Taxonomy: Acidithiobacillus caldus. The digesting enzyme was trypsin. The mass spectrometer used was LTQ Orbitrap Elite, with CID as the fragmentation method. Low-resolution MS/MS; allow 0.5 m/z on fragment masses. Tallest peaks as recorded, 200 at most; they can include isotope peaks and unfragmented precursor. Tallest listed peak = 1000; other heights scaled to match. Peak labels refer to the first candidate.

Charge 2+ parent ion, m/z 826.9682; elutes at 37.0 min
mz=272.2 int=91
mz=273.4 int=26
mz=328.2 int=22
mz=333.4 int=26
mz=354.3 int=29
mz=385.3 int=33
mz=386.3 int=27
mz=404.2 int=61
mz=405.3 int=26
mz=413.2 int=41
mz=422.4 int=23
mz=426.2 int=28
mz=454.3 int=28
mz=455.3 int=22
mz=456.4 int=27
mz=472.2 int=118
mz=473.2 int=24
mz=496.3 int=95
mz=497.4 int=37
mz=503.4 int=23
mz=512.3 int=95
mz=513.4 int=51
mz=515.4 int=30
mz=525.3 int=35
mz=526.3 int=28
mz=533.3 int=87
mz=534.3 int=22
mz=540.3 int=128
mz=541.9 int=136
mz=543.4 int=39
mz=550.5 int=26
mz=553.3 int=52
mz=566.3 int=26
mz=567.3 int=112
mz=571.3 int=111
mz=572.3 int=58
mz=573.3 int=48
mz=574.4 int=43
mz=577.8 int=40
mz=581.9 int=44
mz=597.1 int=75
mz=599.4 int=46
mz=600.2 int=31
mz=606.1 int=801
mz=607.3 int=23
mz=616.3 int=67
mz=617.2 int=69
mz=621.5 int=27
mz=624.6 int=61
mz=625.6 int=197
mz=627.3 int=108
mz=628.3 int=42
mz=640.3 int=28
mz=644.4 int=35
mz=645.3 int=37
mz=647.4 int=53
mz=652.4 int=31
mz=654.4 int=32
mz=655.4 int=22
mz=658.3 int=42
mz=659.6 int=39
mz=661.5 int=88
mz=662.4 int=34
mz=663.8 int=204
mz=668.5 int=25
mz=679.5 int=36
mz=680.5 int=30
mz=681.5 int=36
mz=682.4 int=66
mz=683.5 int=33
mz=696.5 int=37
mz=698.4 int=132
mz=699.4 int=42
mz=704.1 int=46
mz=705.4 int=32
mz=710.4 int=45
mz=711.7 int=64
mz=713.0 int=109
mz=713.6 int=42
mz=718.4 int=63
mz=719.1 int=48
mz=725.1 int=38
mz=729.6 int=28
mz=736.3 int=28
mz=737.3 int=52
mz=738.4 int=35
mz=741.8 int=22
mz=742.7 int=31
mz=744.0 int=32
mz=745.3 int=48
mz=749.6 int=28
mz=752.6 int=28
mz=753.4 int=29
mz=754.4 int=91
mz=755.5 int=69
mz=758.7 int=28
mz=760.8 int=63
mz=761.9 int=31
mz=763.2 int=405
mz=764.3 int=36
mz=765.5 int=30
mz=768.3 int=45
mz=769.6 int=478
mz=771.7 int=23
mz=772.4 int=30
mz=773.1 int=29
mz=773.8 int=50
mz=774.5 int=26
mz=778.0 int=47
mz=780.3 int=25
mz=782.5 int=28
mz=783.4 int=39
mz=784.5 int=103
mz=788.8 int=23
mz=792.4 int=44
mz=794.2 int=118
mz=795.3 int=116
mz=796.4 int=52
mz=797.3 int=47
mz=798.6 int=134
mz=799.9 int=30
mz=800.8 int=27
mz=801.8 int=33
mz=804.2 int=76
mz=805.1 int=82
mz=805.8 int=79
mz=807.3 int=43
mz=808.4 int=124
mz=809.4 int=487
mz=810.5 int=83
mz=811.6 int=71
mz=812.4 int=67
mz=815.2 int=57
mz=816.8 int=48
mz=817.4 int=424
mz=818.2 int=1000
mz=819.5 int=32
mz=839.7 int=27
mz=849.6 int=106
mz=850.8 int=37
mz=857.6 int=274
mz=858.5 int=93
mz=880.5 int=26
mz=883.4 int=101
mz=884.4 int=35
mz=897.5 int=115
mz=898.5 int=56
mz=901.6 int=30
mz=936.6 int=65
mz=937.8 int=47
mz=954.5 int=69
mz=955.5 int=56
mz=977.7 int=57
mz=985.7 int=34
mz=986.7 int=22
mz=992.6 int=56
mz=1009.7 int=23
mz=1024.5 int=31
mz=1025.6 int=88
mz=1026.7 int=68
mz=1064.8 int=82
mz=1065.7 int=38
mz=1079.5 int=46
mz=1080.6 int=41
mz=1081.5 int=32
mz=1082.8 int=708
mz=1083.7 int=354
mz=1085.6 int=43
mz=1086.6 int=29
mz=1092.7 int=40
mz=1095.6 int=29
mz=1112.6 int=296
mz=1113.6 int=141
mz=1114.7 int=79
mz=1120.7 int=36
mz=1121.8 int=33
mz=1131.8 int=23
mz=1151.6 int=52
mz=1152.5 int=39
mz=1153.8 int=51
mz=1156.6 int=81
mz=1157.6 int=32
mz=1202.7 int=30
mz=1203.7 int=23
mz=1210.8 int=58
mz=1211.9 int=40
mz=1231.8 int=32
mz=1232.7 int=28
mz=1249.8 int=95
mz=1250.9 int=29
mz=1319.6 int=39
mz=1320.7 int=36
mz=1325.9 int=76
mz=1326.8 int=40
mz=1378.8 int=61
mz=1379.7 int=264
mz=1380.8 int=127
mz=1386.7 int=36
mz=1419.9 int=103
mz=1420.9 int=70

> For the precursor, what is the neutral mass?
1651.922 Da [(m/z − 1.00728) × 2].

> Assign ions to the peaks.
404.2: y4 | 533.3: y5 | 661.5: y6 | 857.6: y8 | 1082.8: y10 | 541.9: y10^2 | 1153.8: y11 | 606.1: y12^2 | 663.8: y13^2 | 713.0: y14^2 | 769.6: y15^2 | 328.2: b3 | 571.3: b6 | 992.6: b10 | 1120.7: b11 | 1249.8: b12 | 625.6: b12^2 | 1419.9: b14 | 553.3: b6-H2O | 472.2: a5 | 818.2: p-H2O^2 | 534.3: y5 M+1 | 662.4: y6 M+1 | 858.5: y8 M+1 | 1083.7: y10 M+1 | 1250.9: b12 M+1 | 1420.9: b14 M+1

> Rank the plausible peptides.
DLVDGAPKPVKEGISK (98%)

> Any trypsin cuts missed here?
The peptide has 1, after K11.